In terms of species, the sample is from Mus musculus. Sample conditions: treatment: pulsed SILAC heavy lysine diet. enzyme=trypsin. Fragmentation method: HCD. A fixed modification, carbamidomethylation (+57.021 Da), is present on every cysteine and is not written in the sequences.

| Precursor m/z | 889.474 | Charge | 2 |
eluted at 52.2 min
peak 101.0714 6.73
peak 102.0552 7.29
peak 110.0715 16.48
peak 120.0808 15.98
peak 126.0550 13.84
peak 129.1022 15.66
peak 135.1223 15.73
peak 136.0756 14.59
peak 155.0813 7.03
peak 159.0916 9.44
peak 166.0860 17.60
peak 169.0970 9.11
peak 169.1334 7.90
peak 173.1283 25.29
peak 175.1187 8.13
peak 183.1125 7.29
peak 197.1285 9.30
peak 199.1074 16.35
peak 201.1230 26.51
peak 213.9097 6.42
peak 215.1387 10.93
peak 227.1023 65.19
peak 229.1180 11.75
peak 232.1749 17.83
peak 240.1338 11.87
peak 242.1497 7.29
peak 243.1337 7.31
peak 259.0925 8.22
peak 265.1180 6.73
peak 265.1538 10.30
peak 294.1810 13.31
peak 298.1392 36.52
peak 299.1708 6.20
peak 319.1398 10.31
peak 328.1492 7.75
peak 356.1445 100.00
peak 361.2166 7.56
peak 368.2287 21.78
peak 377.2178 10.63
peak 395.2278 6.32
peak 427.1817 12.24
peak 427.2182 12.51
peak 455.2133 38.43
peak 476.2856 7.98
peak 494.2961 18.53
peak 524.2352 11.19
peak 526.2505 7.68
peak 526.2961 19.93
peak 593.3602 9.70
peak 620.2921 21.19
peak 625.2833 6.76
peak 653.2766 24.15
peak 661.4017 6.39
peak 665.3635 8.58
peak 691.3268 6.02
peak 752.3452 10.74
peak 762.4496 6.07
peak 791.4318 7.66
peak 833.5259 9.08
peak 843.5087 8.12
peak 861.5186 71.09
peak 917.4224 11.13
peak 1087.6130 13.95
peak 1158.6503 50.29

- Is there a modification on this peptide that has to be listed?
  Modifications to report: none.

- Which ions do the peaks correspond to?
  102.0552: Imm-E
120.0808: Imm-F
166.0860: y1
240.1338: internal PAA
265.1538: y2
294.1810: internal PPV
298.1392: internal PEA
356.1445: internal PEE
368.2287: b4
395.2278: internal PPVT
427.1817: internal EAPE
427.2182: internal TVPE
455.2133: internal PEEV
494.2961: internal PPVTV
524.2352: internal PEAPE
620.2921: y5
653.2766: internal PEAPEE
661.4017: b7
691.3268: y6
762.4496: b8
833.5259: a9
843.5087: b9-H2O
861.5186: b9
917.4224: y8
1087.6130: b11
1158.6503: b12

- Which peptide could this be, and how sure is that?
  1. KPAAPPVTVPEAPEEVF: 99%

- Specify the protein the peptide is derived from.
  Titin (Ttn, A2ASS6), residues 11723 to 11739.

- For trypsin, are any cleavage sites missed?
  Zero missed sites.

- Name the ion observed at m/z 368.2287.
  The ion b4 accounts for m/z 368.2287: the first 4 residues (KPAA), charge 1+.